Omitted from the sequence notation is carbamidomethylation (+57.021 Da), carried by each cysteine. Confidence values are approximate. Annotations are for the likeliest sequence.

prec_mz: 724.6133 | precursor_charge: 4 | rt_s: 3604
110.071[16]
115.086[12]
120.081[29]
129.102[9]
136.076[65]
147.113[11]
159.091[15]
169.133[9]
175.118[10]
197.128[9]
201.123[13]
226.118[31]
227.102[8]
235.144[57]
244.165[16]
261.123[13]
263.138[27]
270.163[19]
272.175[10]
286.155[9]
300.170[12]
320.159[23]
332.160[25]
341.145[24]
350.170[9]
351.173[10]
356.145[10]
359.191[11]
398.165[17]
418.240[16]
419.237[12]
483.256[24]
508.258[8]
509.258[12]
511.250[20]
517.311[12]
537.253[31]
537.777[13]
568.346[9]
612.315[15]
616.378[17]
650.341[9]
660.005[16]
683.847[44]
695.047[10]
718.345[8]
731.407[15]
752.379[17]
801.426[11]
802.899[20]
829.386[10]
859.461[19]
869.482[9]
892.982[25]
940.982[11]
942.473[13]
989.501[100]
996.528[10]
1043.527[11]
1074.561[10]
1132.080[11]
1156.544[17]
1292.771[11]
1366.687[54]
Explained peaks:
175.118,y(1)+
418.240,y(4)+
517.311,y(5)+
616.378,y(6)+
731.407,y(7)+
859.461,y(8)+
996.528,y(9)+
1156.544,y(10)+
1366.687,y(12)+
683.847,y(12)++
752.379,y(13)++
802.899,y(14)++
940.982,y(16)++
989.501,y(17)++
660.005,y(17)+++
1074.561,y(19)++
1132.080,y(20)++
263.138,b(2)+
320.159,b(3)+
235.144,a(2)+
226.118,int(PQ)
261.123,int(PY)
341.145,int(PQD)
398.165,int(PQDG)
511.250,int(PQDGI)
612.315,int(PYLTH)
110.071,imm H
136.076,imm Y
Possible sequences: {"VYGSPQDGIPYLTHPLCHQDVVSVGR selected as M+1": "90%"}
Modified residues: only the fixed ones | Elemental formula: C128H196N36O39S | Monoisotopic mass: 2893.4181 Da | Explained intensity: 60% | Cleavages seen: 17 of 25 | Protein match: Probable thioesterase PNKD (PNKD, Q8N490) | Residues: 193-218

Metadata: The sample originates from Homo sapiens. Recorded for this sample: clinical group: histologically normal; time: adult; material: platelets; extract: SDS-PAGE gel protein fractionation; method: gel fractionation, LTQ Orbitrap Elite; fraction: 14. Proteins were subjected to digestion with trypsin. Peptide fragmentation: HCD.